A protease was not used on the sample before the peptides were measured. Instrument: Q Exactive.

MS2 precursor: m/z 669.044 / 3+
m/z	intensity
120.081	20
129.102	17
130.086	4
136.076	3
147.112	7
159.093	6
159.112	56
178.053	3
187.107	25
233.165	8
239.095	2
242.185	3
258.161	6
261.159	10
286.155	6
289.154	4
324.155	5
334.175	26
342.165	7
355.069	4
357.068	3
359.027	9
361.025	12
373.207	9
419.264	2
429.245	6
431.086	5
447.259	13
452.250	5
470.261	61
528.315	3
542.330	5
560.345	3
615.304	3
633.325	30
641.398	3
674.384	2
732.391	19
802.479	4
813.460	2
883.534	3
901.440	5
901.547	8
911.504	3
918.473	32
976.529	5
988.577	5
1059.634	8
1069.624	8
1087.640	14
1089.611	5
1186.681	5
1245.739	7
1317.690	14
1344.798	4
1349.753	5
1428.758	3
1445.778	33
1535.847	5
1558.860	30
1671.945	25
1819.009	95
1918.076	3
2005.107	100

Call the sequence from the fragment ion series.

Charge 3+ and m/z 669.044 put the neutral mass of the precursor at 2004.110 Da.

The y series goes from the C-terminus, and its starting value is water plus a proton (19.018):
y1 147.112: +128.094 = K
y3 373.207: +226.095 = a mass that would fit E + P
y4 470.261: +97.054 = P
y5 633.325: +163.064 = Y
y6 732.391: +99.066 = V
y7 918.473: +186.082 = W
y 1317.690: +399.217 = an unassigned stretch
y 1445.778: +128.088 = K
y 1558.860: +113.082 = L/I
y 1671.945: +113.085 = L/I
y 1819.009: +147.064 = F
y 1918.076: +99.067 = V
Final y -> MH+: 87.04 = S

b ions: N-terminus first, starting mass one proton (1.007):
b2 187.107: +186.100 = a mass that would fit S + V
b3 334.175: +147.068 = F
b4 447.259: +113.084 = L/I
b5 560.345: +113.086 = L/I
b 988.577: +428.232 = an unassigned stretch
b 1087.640: +99.063 = V
b 1535.847: +448.207 = an unassigned stretch

Across the two ladders, b 988.577 to the complement of y 1317.690: 300.14 = an unassigned stretch

Putting the steps together: SVFLLK[gap 300.14]VWVYP[gap 226.095]K. This is not a full sequence. Mass does not tell L from I, so L stands for either.

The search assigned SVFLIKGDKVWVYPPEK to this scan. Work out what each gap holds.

Gap 300.14 -> GDK (300.143)
Gap 226.095 -> PE (226.095)
Calculated mass 2004.108 Da; observed 2004.110 Da.

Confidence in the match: 0.99
Assignments:
- y1, 147.112
- y3, 373.207
- y4, 470.261
- y5, 633.325
- y6, 732.391
- y7, 918.473
- y11, 1317.690
- y12, 1445.778
- y13, 1558.860
- y14, 1671.945
- y15, 1819.009
- y16, 1918.076
- b2, 187.107
- b3, 334.175
- b4, 447.259
- b5, 560.345
- b9, 988.577
- b10, 1087.640
- b13, 1535.847
- y1-H2O, 129.102
- y1-NH3, 130.086
- y4-H2O, 452.250
- y7-NH3, 901.440
- y12-NH3, 1428.758
- b4-H2O, 429.245
- b5-H2O, 542.330
- a2, 159.112
- a4, 419.264
- precursor, 2005.107
- FL-CO internal, 233.165
- IK internal, 242.185
- VW-CO internal, 258.161
- FL internal, 261.159
- VW internal, 286.155
- PPE internal, 324.155
- immonium F, 120.081
- immonium Y, 136.076
- immonium W, 159.093